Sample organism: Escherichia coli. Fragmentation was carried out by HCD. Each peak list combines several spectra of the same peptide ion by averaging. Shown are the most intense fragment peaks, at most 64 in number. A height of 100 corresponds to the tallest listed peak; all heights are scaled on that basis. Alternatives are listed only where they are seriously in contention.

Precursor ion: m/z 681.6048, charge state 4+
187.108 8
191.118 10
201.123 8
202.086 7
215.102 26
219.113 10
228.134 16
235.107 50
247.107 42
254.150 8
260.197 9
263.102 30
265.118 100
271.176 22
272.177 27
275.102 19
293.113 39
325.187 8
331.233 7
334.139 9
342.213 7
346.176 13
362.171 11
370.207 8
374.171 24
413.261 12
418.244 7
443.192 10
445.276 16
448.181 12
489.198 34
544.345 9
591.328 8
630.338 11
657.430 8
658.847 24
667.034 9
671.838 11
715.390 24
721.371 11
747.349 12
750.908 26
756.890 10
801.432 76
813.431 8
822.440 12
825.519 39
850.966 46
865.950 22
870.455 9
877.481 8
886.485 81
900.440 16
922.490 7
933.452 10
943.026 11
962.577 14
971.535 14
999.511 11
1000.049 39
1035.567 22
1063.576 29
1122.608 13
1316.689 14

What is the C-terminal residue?
Lysine, symbol K.

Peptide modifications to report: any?
Yes, namely carbamidomethylation on C17.

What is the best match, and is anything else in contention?
EYVDFAGGIAVTALGHC[Carbamidomethyl]HPALVNALK 0.99

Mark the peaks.
260.197 y2
331.233 y3
445.276 y4
544.345 y5
657.430 y6
825.519 y8
413.261 y8++
962.577 y9
1122.608 y10
630.338 y11++
1316.689 y12
658.847 y12++
715.390 y13++
750.908 y14++
850.966 y16++
886.485 y17++
591.328 y17+++
943.026 y18++
971.535 y19++
1000.049 y20++
667.034 y20+++
1035.567 y21++
293.113 b2
877.481 y17-H2O++
275.102 b2-H2O
374.171 b3-H2O
489.198 b4-H2O
265.118 a2
187.108 int. VD-CO
191.118 int. FA-CO
201.123 int. VT
215.102 int. VD
219.113 int. FA
228.134 int. GGI
235.107 int. DF-CO
263.102 int. DF
334.139 int. DFA
362.171 int. VDF

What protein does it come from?
Acetylornithine/succinyldiaminopimelate aminotransferase (argD, P18335), residues 43 to 68.

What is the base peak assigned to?
m/z 265.118 is due to a2, that is, the first 2 residues (EY), charge 1+, minus CO.

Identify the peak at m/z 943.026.
The peak at m/z 943.026 comes from y18++, that is, the last 18 residues (IAVTALGHCHPALVNALK), charge 2+.